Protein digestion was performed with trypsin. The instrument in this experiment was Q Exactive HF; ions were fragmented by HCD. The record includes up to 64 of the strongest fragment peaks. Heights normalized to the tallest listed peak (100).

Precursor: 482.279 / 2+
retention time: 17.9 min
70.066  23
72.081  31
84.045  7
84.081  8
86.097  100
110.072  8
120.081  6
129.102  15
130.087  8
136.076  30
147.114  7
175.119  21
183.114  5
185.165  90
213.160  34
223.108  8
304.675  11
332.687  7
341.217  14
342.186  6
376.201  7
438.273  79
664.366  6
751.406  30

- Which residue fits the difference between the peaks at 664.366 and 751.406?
  A difference of 87.040 is observed; it matches serine (S), residue mass 87.032.

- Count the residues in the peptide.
  9 amino acid residues.

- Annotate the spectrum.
  147.114 = y_1+ | 341.217 = y_3+ | 438.273 = y_4+ | 664.366 = y_6+ | 332.687 = y_6++ | 751.406 = y_7+ | 376.201 = y_7++ | 213.160 = b_2+ | 129.102 = y_1-H2O+ | 130.087 = y_1-NH3+ | 185.165 = a_2+ | 70.066 = imm. P | 72.081 = imm. V | 84.045 = imm. E-H2O | 84.081 = imm. K-NH3 | 86.097 = imm. L/I

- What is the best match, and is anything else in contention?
  1. LVSPEPPPK (confidence 99%)

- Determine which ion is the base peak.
  Ion imm. L/I is the peak at m/z 86.097: the immonium ion of leucine or isoleucine.

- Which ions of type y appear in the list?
  y1, y3, y4, y6 and y7.